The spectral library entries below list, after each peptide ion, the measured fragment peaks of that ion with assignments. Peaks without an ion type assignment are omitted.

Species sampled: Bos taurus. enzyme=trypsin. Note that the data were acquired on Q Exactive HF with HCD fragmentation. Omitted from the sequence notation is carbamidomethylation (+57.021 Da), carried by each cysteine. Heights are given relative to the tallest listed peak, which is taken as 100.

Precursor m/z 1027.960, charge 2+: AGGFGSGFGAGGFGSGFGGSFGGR
120.081 28 F immonium
175.119 57 y1
516.223 21 b7-H2O
637.302 31 y7
841.392 28 y9
928.424 19 y10
985.446 51 y11
1132.515 23 y12
1189.544 33 y13
1246.558 92 y14
1317.594 39 y15
1374.614 100 y16
1521.685 24 y17
1578.703 34 y18
Confidence: 0.99